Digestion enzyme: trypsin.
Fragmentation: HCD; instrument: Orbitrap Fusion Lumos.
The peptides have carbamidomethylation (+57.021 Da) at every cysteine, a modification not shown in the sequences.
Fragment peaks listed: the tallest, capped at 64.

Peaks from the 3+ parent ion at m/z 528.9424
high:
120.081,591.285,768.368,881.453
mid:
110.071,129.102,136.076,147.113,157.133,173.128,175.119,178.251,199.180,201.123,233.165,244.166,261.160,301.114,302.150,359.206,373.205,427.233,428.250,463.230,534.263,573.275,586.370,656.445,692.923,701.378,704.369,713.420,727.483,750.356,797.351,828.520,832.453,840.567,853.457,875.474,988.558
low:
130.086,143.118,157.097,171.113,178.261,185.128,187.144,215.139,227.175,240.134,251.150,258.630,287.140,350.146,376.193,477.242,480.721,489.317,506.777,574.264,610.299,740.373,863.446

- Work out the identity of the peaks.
  y1 +R (175.119) | y3 +SN (376.193) | y4 +T (477.242) | y5 +G (534.263) | y6 +G (591.285) | y7 +I (704.369) | b3 +PDH (350.146) | b4 +L (463.230) | b5 +F (610.299) | b7 +TG (768.368) | b8 +L (881.453) | y5-H2O++ (258.630) | y6-H2O (573.275) | y6-NH3 (574.264) | y6-H2O++ (287.140) | b7-H2O (750.356) | b8-H2O (863.446) | a7 (740.373) | a8 (853.457) | internal GL-CO (143.118) | internal GL (171.113) | internal LI-CO (199.180) | internal LI (227.175) | internal LF-CO (233.165) | internal HL (251.150) | internal LF (261.160) | imm. H (110.071) | imm. F (120.081)

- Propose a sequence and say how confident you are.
  * PDHLFTGLIGGTSNR (confidence 0.99)